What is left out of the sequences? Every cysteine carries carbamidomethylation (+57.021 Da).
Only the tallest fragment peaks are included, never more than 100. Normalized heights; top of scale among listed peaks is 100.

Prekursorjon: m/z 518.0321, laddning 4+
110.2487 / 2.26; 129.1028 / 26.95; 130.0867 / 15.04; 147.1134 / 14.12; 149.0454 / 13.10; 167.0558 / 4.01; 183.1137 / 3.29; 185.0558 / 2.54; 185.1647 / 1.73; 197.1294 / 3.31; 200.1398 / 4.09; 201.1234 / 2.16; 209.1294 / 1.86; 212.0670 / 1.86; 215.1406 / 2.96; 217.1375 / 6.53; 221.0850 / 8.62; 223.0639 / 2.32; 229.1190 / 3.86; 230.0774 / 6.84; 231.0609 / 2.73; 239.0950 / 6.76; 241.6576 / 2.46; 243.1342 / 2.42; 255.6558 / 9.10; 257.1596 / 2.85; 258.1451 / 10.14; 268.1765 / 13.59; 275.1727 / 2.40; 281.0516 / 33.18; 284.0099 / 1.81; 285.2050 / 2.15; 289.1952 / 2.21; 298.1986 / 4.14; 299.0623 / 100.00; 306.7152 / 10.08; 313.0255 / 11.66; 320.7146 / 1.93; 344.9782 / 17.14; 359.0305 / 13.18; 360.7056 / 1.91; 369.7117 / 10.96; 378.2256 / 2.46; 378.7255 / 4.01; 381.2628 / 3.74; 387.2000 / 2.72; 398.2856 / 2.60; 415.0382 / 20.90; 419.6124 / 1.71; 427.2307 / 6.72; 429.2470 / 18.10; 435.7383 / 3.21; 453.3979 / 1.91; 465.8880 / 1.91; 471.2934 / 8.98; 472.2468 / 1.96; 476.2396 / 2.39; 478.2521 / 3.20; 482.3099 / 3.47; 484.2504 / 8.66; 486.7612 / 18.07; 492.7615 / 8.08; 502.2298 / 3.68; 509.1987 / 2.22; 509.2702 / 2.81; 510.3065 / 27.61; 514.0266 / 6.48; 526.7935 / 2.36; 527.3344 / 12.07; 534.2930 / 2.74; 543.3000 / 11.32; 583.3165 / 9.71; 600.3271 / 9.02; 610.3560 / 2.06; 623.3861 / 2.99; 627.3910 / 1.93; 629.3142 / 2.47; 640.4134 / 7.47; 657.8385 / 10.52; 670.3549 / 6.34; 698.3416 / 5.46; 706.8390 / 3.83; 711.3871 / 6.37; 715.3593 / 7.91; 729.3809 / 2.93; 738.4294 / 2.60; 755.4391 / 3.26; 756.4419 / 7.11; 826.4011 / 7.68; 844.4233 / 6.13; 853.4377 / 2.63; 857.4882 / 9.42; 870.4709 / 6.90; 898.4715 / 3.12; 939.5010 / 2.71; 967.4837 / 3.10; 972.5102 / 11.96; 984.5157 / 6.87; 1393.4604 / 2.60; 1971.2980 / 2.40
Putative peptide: KRLELDDNLDTERPVQK (very strong)
Modified residues: none | Elemental formula: C87H149N27O31 | Calculated monoisotopic mass: 2068.0913 Da | Intensity explained: 51% | Organism: Homo sapiens
Identified fragments:
147.1134	y1
275.1727	y2
471.2934	y4
627.3910	y5
756.4419	y6
378.7255	y6^2
857.4882	y7
429.2470	y7^2
972.5102	y8
486.7612	y8^2
543.3000	y9^2
600.3271	y10^2
657.8385	y11^2
715.3593	y12^2
285.2050	b2
398.2856	b3
527.3344	b4
640.4134	b5
320.7146	b5^2
755.4391	b6
378.2256	b6^2
870.4709	b7
435.7383	b7^2
984.5157	b8
492.7615	b8^2
129.1028	y1-H2O
130.0867	y1-NH3
257.1596	y2-H2O
258.1451	y2-NH3
738.4294	y6-H2O
478.2521	y8-NH3^2
534.2930	y9-H2O^2
706.8390	y12-NH3^2
268.1765	b2-NH3
381.2628	b3-NH3
510.3065	b4-NH3
255.6558	b4-NH3^2
623.3861	b5-NH3
369.7117	b6-NH3^2
853.4377	b7-NH3
427.2307	b7-NH3^2
967.4837	b8-NH3
484.2504	b8-NH3^2
197.1294	int. PV
201.1234	int. LD-CO
215.1406	int. LE-CO
229.1190	int. LD
230.0774	int. DN
231.0609	int. DD
243.1342	int. LE
387.2000	int. TER
502.2298	int. DTER

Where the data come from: Organism of origin: Homo sapiens. The protein sample was treated with trypsin for digestion. Which fragmentation method? HCD.